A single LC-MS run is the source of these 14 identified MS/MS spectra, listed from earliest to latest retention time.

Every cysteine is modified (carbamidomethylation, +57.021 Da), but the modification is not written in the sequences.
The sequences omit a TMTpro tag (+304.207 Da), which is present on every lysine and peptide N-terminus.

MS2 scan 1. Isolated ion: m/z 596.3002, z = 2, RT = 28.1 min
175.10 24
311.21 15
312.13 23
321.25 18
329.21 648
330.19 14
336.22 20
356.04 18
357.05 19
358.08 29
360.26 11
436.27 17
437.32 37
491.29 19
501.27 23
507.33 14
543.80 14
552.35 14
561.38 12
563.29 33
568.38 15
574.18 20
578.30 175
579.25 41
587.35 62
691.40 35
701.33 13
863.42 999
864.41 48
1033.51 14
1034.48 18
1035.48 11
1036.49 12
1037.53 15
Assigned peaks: y1 +R at 175.10, y3 +PG at 329.21, y5 +GD at 501.27, b4 at 691.40, b6 +GD at 863.42, y3-NH3 at 312.13, parent-H2O 2+ at 587.35, b6 iso1 at 864.41
ID: GEAEGDPGR, probability 0.99
Calculated monoisotopic mass: 1190.5852 Da; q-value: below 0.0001; Protein match: Peptidase M6-like domain-containing protein (KY5_8028c, A0A291QND1); Protein positions: 582-590; Order taken from the database: G1-E4, G5-D6, P7-G8

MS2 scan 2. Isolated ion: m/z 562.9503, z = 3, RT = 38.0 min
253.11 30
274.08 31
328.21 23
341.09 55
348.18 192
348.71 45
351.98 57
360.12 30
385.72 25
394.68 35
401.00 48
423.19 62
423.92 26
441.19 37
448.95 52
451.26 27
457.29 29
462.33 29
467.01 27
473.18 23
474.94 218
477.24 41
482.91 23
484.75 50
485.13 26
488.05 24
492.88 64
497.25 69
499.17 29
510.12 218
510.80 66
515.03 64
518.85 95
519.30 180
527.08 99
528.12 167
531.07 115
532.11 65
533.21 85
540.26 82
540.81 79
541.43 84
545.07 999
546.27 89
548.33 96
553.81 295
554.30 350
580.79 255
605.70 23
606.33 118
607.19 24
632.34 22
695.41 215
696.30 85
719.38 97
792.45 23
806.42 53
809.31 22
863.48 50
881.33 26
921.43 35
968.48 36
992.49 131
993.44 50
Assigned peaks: y4 at 497.25, y6 +PT at 695.41, y6 2+ at 348.18, y8 +GE at 881.33, y8 2+ at 441.19, y9 +S at 968.48, y9 2+ at 484.75, y10 2+ +L at 541.43, b2 +GD at 477.24, b3 +E at 606.33, b4 +L at 719.38, b5 +S at 806.42, b6 +G at 863.48, b7 +E at 992.49, b8 2+ +P at 545.07, b3 iso1 at 607.19, y6 iso1 at 696.30, b7 iso1 at 993.44
ID: GDELSGEPTNHAR, probability 0.99
Calculated monoisotopic mass: 1685.8294 Da; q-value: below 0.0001; Protein match: Putative GntR-family transcriptional regulator (KY5_1582, A0A291Q4A7); Protein positions: 140-152; Order taken from the database: G1-D2, N10-R13

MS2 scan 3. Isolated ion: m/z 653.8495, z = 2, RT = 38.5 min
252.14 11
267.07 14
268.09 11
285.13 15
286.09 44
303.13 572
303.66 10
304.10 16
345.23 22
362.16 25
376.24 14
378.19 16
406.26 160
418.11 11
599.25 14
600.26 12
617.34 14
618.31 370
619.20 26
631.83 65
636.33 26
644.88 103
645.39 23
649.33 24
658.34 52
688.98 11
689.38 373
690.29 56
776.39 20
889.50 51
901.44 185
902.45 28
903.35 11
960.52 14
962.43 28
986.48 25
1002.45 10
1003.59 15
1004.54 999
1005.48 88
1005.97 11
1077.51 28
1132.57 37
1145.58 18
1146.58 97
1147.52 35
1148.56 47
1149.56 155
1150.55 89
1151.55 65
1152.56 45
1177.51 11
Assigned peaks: y2 +QR at 303.13, y6 at 689.38, y6 2+ at 345.23, y8 +PD at 901.44, b1 +T at 406.26, b3 +PD at 618.31, b5 +GT at 776.39, b6 +I at 889.50, b7 +D at 1004.54, b8 +Q at 1132.57, y2-NH3 at 286.09, b4-NH3 at 658.34, b7-H2O at 986.48, parent-H2O 2+ at 644.88, b3 iso1 at 619.20, y6 iso1 at 690.29, y8 iso1 at 902.45, b7 iso1 at 1005.48
ID: TPDGTIDQR, probability 0.99
Calculated monoisotopic mass: 1305.6849 Da; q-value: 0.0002; Order taken from the database: P2-D3, G4-T5

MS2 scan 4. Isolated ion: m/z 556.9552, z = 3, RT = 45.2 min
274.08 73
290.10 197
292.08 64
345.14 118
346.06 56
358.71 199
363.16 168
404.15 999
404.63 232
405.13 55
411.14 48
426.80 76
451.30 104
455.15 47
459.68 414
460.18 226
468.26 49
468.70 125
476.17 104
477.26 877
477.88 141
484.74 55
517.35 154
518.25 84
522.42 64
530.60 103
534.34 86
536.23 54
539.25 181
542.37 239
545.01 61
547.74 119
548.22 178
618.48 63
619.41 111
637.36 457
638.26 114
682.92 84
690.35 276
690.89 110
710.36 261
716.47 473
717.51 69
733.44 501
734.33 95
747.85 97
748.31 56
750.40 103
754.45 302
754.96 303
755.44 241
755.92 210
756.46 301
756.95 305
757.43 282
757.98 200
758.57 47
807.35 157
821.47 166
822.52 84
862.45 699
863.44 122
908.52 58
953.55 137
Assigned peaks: y2 +DR at 290.10, y4 +HD at 542.37, y6 +PA at 710.36, y7 +P at 807.35, y7 2+ at 404.15, y8 2+ +E at 468.70, b2 +LV at 517.35, b3 +T at 618.48, b4 +D at 733.44, b5 +E at 862.45, b10 2+ at 690.35, b11 2+ +D at 747.85, b4 iso1 at 734.33, b5 iso1 at 863.44
ID: LVTDEPPAHDDR, probability 0.99
Calculated monoisotopic mass: 1667.8440 Da; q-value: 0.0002; Protein match: Putative DeoR-family transcriptional regulator (KY5_5053, A0A291QED3); Protein positions: 217-228; Order taken from the database: L1-V2, P7-A8, H9-D10

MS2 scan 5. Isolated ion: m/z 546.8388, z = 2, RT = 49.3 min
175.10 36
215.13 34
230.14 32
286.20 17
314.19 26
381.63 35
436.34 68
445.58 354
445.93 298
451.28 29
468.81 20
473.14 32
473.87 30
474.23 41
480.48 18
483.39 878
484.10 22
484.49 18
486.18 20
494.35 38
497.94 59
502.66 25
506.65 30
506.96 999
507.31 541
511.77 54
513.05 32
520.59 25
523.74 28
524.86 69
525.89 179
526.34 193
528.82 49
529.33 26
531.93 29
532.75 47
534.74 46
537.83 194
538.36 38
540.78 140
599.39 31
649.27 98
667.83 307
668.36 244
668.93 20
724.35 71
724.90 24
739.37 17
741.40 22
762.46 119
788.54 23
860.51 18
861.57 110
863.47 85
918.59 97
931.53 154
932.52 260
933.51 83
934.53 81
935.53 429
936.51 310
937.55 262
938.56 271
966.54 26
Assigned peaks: y1 +R at 175.10, b4 at 649.27, b5 +L at 762.46, b6 +V at 861.57, b7 +G at 918.59, y2-NH3 at 215.13, y5-NH3 at 526.34, parent-H2O 2+ at 537.83
ID: GSTVLVGR, probability 0.90
Calculated monoisotopic mass: 1091.6623 Da; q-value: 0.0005; Protein match: Phosphodiester glycosidase domain-containing protein (KY5_0768, A0A291Q2S0); Protein positions: 269-276; Order taken from the database: G1-V4

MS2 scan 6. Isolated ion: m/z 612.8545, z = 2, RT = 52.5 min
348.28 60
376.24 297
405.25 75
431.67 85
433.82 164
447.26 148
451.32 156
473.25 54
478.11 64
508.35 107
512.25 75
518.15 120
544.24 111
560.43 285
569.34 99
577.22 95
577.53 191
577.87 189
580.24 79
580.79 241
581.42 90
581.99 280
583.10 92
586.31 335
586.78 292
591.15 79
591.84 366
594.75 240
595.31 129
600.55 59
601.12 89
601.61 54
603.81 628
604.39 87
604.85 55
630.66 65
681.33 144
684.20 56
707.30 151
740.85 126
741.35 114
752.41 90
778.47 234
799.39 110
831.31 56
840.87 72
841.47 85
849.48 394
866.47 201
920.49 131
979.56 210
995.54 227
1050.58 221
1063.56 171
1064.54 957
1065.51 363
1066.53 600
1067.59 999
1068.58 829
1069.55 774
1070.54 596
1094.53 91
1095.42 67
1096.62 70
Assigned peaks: y5 at 473.25, y6 +A at 544.24, y7 +Y at 707.30, y8 +A at 778.47, y9 +A at 849.48, b1 +A at 376.24, b2 +A at 447.26, b4 +AY at 681.33, b5 +A at 752.41, b7 +GG at 866.47, b8 +L at 979.56, b9 +A at 1050.58, a1 at 348.28, parent-H2O 2+ at 603.81
ID: AAAYAGGLAR, probability 0.99
Calculated monoisotopic mass: 1223.6947 Da; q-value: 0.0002; Protein match: UspA domain-containing protein (KY5_7413c, A0A291QL49); Protein positions: 32-41; Order taken from the database: none

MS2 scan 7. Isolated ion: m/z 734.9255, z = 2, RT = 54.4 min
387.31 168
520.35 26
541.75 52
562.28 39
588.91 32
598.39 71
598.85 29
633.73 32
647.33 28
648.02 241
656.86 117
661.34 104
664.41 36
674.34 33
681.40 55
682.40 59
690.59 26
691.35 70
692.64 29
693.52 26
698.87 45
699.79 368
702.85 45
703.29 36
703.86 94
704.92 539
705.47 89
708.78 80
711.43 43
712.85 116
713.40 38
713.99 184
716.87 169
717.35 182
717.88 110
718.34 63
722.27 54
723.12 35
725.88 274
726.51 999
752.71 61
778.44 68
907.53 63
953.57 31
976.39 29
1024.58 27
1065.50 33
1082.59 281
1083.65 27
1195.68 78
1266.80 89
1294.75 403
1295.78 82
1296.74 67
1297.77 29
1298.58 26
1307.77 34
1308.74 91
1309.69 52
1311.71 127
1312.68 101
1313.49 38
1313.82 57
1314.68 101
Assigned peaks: y3 +IVR at 387.31, y6 +YVE at 778.44, y7 +E at 907.53, b2 +TR at 562.28, b3 +E at 691.35, b5 +YV at 953.57, b6 +E at 1082.59, b7 +I at 1195.68, b8 +V at 1294.75, b8 2+ at 648.02, b3-NH3 at 674.34, b6-NH3 at 1065.50, a8 at 1266.80, parent-H2O 2+ at 725.88, b6 iso1 at 1083.65, b8 iso1 at 1295.78
ID: TREYVEIVR, probability 0.99
Calculated monoisotopic mass: 1467.8370 Da; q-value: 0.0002; Order taken from the database: T1-R2, Y4-V5

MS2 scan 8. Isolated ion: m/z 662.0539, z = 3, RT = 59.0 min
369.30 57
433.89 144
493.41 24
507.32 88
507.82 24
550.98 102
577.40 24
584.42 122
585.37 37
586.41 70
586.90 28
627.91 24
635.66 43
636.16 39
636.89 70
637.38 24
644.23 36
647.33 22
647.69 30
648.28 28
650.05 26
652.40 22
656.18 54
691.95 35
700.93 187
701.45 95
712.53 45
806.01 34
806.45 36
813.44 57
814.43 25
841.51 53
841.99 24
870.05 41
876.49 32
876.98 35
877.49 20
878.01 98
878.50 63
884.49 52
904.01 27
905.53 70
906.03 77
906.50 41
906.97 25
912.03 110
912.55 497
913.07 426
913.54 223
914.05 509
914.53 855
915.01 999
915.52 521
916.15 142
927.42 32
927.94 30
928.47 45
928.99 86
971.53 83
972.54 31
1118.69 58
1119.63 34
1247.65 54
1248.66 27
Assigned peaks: y6 at 584.42, y7 +Q at 712.53, y8 +T at 813.44, y9 +A at 884.49, y10 +S at 971.53, y11 +F at 1118.69, y12 +E at 1247.65, b3 2+ +KEF at 507.32, b6 2+ +SAT at 636.89, b7 2+ +Q at 700.93, b9 2+ +PL at 806.01, b10 2+ +A at 841.51, b11 2+ +G at 870.05, b12 2+ +A at 905.53, b2 2+ or y9-H2O 2+ at 433.89, b4 2+ or y11-H2O 2+ at 550.98, y6 iso1 at 585.37, y8 iso1 at 814.43, y10 iso1 at 972.54, y11 iso1 at 1119.63, y12 iso1 at 1248.66
ID: KEFSATQPLAGAR, probability 0.99
Calculated monoisotopic mass: 1983.1399 Da; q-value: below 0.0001; Protein match: Adenosylhomocysteinase (ahcY, A0A291Q9P7); Protein positions: 39-51; Order taken from the database: P8-L9

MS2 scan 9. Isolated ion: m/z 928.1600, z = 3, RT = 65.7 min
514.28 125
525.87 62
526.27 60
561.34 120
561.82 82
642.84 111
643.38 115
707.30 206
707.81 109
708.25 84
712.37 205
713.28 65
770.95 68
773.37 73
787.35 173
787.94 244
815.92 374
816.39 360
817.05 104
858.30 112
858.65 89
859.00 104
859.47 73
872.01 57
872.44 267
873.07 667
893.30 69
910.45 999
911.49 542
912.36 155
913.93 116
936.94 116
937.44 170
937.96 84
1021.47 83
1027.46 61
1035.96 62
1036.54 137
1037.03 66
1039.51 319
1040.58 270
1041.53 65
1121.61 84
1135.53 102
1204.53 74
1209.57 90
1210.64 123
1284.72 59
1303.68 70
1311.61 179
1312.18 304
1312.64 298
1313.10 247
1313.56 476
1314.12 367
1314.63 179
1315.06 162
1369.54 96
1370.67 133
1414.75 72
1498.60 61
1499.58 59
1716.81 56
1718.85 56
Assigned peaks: y6 at 514.28, y8 +PT at 712.37, y10 +PT at 910.45, y11 +E at 1039.51, y13 +GI at 1209.57, y14 +C at 1369.54, y15 +E at 1498.60, y20 2+ at 1204.53, b4 2+ at 525.87, b5 +A at 1121.61, b5 2+ at 561.34, b6 +Y at 1284.72, b6 2+ at 643.38, b7 2+ +E at 707.30, b8 2+ +C at 787.35, b9 2+ +G at 815.92, b10 2+ +I at 872.44, b11 2+ +E at 937.44, b13 2+ +PT at 1036.54, y11-H2O at 1021.47, b15 2+ or y12-NH3 at 1135.53, b17-NH3 2+ or b17-H2O 2+ at 1210.64, y8 iso1 at 713.28, y10 iso1 at 911.49, y15 iso1 at 1499.58
ID: AKLEAYECGIEPTPTPAGGGR, probability 0.99
Calculated monoisotopic mass: 2781.4617 Da; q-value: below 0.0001; Protein match: NADH-quinone oxidoreductase subunit A (nuoA, A0A291QE64); Protein positions: 36-56; Order taken from the database: K2-E4, P12-T13, P14-T15, P16-R21

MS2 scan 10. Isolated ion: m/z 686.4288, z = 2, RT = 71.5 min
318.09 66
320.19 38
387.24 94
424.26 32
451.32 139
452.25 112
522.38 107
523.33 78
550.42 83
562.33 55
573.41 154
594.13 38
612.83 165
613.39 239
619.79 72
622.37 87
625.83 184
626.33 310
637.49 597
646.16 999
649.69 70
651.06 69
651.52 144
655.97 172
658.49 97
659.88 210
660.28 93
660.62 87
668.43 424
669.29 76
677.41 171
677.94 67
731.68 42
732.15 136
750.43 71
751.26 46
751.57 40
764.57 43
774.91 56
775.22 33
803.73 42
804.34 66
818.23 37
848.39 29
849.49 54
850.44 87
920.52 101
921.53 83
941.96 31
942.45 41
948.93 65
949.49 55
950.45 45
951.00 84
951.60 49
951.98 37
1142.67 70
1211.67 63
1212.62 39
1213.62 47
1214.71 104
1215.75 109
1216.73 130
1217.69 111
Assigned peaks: y1 +K at 451.32, y2 +A at 522.38, y4 +EV at 750.43, y5 +V at 849.49, y6 +A at 920.52, b1 +F at 452.25, b2 +A at 523.33, b3 +V at 622.37, b5 +EV at 850.44, b6 +A at 921.53, a1 at 424.26, parent-H2O 2+ at 677.41
ID: FAVEVAK, probability 0.90
Calculated monoisotopic mass: 1370.8419 Da; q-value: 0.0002; Protein match: 2,4-dienoyl-CoA reductase [NADPH] (KY5_1781c, A0A291Q514); Protein positions: 206-212; Order taken from the database: E4-V5

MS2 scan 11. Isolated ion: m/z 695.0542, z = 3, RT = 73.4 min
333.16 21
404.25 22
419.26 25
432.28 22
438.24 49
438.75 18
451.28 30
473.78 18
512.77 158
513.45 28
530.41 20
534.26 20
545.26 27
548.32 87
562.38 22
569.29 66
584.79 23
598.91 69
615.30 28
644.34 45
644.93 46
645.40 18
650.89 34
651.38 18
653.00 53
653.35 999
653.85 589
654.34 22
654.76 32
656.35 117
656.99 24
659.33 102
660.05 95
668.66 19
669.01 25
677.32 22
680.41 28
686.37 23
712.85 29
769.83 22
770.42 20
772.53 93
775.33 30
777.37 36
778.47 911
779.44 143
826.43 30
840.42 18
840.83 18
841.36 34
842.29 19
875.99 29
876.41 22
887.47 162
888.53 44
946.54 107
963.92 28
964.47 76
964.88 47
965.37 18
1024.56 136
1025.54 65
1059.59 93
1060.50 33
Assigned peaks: y3 +TGR at 333.16, y4 +V at 432.28, y5 +L at 545.26, y6 +N at 659.33, y7 +L at 772.53, y8 +D at 887.47, y9 +H at 1024.56, y9 2+ at 512.77, y10 2+ +L at 569.29, y12 2+ +PA at 653.35, b1 +V at 404.25, b3 +GT at 562.38, b5 +TD at 778.47, b7 +PA at 946.54, b8 +L at 1059.59, b8 2+ at 530.41, b9 2+ +H at 598.91, b10 2+ +D at 656.35, b11 2+ +L at 712.85, b13 2+ +NL at 826.43, b14 2+ +V at 875.99, b5 iso1 at 779.44, y8 iso1 at 888.53, y9 iso1 at 1025.54, b8 iso1 at 1060.50
ID: VGTTDPALHDLNLVTGR, probability 0.99
Calculated monoisotopic mass: 2082.1394 Da; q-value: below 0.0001; Protein match: Polyketide chain length factor (KY5_6668c, A0A291QJK1); Protein positions: 364-380; Order taken from the database: G2-T3, T4-D5, P6-A7, T15-R17

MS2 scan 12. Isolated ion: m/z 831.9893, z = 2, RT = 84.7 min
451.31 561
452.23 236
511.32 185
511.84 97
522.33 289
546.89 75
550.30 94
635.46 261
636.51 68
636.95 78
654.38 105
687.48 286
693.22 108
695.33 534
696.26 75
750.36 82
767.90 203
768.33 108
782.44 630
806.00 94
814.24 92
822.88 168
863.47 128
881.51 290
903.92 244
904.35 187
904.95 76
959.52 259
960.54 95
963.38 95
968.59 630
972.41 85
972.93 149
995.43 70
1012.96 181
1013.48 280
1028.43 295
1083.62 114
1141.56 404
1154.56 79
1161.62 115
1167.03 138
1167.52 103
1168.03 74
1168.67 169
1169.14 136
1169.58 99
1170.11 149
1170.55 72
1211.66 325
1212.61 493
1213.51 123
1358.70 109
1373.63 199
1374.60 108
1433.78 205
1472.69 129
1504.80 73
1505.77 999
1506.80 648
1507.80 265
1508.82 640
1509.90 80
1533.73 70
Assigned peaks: y1 +K at 451.31, y2 +A at 522.33, y3 +L at 635.46, y4 +F at 782.44, y5 +V at 881.51, y6 +S at 968.59, y7 +D at 1083.62, y8 +A at 1154.56, y9 +G at 1211.66, b1 +F at 452.23, b4 +GAD at 695.33, b7 +SVF at 1028.43, b8 +L at 1141.56, b9 +A at 1212.61, b6-H2O at 863.47, parent-H2O 2+ at 822.88, y3 iso1 at 636.51, b4 iso1 at 696.26, b9 iso1 at 1213.51
ID: FGADSVFLAK, probability 0.99
Calculated monoisotopic mass: 1661.9638 Da; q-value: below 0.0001; Protein match: TIR domain-containing protein (KY5_1256, A0A291Q477); Protein positions: 28-37; Order taken from the database: none

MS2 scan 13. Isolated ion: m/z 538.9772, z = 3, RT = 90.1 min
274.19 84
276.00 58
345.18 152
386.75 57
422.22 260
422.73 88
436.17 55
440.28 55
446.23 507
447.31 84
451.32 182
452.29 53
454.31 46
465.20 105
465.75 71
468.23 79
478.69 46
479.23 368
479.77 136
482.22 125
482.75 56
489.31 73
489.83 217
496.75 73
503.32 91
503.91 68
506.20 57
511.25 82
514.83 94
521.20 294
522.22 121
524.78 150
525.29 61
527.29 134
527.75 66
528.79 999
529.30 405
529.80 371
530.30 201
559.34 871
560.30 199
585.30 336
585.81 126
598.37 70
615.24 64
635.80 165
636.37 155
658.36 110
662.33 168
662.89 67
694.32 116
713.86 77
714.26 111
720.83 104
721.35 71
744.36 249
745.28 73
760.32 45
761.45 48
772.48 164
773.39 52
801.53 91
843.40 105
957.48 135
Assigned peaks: y2 +VR at 274.19, y3 +A at 345.18, y4 +T at 446.23, y5 +L at 559.34, y6 +V at 658.36, y7 +N at 772.48, y7 2+ at 386.75, y8 2+ +V at 436.17, b1 +Y at 468.23, b2 +F at 615.24, b3 +E at 744.36, b4 +V at 843.40, b5 +N at 957.48, b5 2+ at 479.23, b6 2+ +V at 528.79, b7 2+ +L at 585.30, b8 2+ +T at 635.80, b10 2+ +AV at 720.83, b9-H2O 2+ at 662.33, a1 at 440.28, y4 iso1 at 447.31, y5 iso1 at 560.30, b3 iso1 at 745.28, y7 iso1 at 773.39
ID: YFEVNVLTAVR, probability 0.99
Calculated monoisotopic mass: 1613.9102 Da; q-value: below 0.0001; Protein match: Short-chain dehydrogenase/reductase SDR (KY5_0928c, A0A291Q377); Protein positions: 109-119; Order taken from the database: none

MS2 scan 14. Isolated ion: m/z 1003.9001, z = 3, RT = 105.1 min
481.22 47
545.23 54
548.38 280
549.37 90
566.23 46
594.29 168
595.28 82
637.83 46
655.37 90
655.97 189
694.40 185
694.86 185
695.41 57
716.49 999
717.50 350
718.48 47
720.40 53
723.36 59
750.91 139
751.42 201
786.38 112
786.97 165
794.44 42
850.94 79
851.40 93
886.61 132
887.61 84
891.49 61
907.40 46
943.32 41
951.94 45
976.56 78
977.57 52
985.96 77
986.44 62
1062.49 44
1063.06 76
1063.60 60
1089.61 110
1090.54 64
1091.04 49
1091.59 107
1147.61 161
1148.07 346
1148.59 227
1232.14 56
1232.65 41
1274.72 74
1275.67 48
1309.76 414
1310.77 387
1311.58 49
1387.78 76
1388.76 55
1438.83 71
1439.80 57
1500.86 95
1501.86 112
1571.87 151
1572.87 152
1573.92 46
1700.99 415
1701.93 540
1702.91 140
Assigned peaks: y2 +PK at 548.38, y4 +PA at 716.49, y6 +GL at 886.61, y9 +PYY at 1309.76, y9 2+ at 655.37, y10 +E at 1438.83, b7 at 976.56, b8 +L at 1089.61, b10 +GQ at 1274.72, b11 +L at 1387.78, b11 2+ at 694.86, b12 +L at 1500.86, b12 2+ at 751.42, b13 +A at 1571.87, b13 2+ at 786.38, b14 +E at 1700.99, b14 2+ at 851.40, b17 2+ +PYY at 1062.49, b18 2+ +G at 1091.04, b19 2+ +L at 1148.07, y2 iso1 at 549.37, y4 iso1 at 717.50, y6 iso1 at 887.61, b7 iso1 at 977.57, b8 iso1 at 1090.54, b10 iso1 at 1275.67, y9 iso1 at 1310.77, b11 iso1 at 1388.76, y10 iso1 at 1439.80, b13 iso1 at 1572.87, b14 iso1 at 1701.93
ID: GTVDEGLLGQLLAEPYYGLPAPK, probability 0.90
Calculated monoisotopic mass: 3008.6720 Da; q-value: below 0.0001; Protein match: Anhydro-N-acetylmuramic acid kinase (anmK, A0A291QKE1); Protein positions: 215-237; Order taken from the database: G1-L7, G9-Q10, P15-Y17, P20-A21, P22-K23

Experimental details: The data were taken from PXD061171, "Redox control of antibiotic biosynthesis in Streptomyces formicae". The origin of the sample is Streptomyces formicae. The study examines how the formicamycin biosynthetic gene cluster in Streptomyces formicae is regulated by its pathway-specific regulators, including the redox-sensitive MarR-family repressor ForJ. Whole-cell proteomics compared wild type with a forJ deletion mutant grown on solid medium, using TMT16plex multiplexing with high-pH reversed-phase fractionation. Experimental condition: material: whole-cell biomass; medium: SFM agar; time: 5 days growth. The enzyme used for digestion was trypsin. Spectra were acquired by CID fragmentation; the instrument was Orbitrap Eclipse. Fragment m/z values are accurate only to about 0.5.